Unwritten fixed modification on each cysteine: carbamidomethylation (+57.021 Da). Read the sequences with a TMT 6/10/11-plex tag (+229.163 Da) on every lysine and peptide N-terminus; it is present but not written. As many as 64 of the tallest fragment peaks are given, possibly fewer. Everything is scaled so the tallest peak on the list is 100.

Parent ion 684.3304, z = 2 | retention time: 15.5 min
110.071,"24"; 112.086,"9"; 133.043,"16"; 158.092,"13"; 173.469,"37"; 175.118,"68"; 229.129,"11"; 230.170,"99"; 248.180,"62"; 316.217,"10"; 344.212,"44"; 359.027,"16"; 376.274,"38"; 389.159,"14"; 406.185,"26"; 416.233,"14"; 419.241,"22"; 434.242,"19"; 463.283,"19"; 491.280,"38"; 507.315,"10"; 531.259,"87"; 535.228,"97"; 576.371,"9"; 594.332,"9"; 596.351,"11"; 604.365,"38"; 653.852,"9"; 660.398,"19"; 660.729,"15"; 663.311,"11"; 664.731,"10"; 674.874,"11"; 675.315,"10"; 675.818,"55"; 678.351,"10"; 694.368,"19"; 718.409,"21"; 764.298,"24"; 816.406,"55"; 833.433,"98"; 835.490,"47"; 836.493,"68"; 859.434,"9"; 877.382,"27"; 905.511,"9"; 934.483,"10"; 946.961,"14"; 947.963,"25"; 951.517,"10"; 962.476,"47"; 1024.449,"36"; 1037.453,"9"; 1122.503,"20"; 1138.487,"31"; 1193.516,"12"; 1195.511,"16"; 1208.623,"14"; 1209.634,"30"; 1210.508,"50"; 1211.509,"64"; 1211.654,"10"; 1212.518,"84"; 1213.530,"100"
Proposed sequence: NFINDECAR (0.99)
Mass error: -2.9 ppm | Share of listed intensity explained: 46% | Bonds covered: 8 of 8 | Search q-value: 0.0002 | Measured neutral mass: 1366.646 Da | Order not shown by the fragments: none
What each peak is:
112.09: imm(R-NH3)
133.04: imm(C(cam))
158.09: y1-NH3
175.12: y1
229.13: y2-NH3
230.17: cleaved tag
316.22: a1
344.21: b1
389.16: y3-NH3
406.19: y3
463.28: a2
491.28: b2
535.23: y4
576.37: a3
604.37: b3
675.82: precursor-NH3^2+
718.41: b4
764.30: y6
816.41: b5-NH3
833.43: b5
877.38: y7
934.48: a6
962.48: b6
1024.45: y8
1122.50: b7

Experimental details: Sample origin: Thermochaetoides thermophila. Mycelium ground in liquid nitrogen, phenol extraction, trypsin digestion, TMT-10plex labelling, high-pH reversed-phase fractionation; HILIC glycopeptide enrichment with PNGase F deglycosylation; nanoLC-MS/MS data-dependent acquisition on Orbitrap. Sample conditions: strain: CGMCC 3.17990; material: mycelium; medium: CCM medium; time: 3 days growth; temperature: 30, 50 and 55 °C mixed in one TMT set; fraction: 10. Proteolysis: trypsin. Spectra were acquired by HCD fragmentation; the instrument was Q Exactive Plus.